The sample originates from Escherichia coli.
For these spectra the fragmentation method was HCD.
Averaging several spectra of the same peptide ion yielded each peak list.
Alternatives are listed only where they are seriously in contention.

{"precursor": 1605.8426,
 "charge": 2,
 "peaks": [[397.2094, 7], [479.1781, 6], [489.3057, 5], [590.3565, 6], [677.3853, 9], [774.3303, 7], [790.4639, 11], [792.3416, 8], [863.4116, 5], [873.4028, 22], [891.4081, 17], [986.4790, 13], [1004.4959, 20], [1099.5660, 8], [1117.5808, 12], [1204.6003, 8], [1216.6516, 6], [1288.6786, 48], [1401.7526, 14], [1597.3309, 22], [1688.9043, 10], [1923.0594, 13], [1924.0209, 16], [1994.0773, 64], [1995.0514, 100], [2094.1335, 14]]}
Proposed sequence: EALTFDDVLLVPAHSTVLPN(+0.98)TADLSTQLTK [0.90]
Modified residues: deamidation on N20; Formula: C143H232N34O49; Monoisotopic mass: 3209.6707 Da; Share of listed intensity explained: 63%; Bond coverage: 9 of 29; Organism: Escherichia coli
Assigned peaks:
397.21 b4-H2O
479.18 internal-TFDD
489.31 y4
590.36 y5
677.39 y6
774.33 b7-H2O
790.46 y7
792.34 b7
863.41 a8
873.40 b8-H2O
891.41 b8
986.48 b9-H2O
1004.50 b9
1099.57 b10-H2O
1117.58 b10
1216.65 b11
1597.33 p-NH3++
1995.05 y19
2094.13 y20